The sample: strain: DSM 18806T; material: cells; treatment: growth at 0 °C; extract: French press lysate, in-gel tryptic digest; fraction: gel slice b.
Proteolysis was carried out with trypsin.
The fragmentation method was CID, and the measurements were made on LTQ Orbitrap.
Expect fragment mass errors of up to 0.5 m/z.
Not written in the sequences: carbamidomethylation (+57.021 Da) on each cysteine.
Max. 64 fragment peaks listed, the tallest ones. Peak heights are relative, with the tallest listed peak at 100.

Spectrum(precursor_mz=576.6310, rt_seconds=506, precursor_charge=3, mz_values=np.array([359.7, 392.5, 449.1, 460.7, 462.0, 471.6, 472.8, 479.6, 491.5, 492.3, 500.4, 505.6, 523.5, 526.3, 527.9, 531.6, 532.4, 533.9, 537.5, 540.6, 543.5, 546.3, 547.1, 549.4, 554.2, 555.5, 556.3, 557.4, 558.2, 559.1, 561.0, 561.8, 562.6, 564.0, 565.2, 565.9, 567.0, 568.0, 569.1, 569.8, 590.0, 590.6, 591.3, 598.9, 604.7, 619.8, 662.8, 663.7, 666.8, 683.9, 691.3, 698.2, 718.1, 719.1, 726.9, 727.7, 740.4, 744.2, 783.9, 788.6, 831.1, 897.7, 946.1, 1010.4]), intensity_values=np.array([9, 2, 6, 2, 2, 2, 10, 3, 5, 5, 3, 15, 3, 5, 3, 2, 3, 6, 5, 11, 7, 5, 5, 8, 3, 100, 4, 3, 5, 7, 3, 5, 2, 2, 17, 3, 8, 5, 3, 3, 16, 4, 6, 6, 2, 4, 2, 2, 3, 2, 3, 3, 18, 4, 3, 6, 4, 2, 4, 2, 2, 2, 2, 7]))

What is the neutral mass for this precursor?
Neutral mass = 3 × (m/z − 1.00728) = 1726.871 Da.

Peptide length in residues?
Residues: 14.

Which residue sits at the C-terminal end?
R, that is, arginine.

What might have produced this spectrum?
* M(+15.99)QQKHDLIKGM(+15.99)NPR (0.99)

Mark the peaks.
y6 718.1 | y5 590.0 | b8^2 505.6 | y8^2 472.8 | y6^2 359.7 | b8 1010.4 | y6 M+1 719.1 | y7 831.1

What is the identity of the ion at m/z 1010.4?
The annotation at m/z 1010.4 is b8, which stands for the first 8 residues (MQQKHDLI), charge 1+.

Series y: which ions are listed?
y5, y6, y7 and y8.

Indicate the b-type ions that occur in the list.
b8.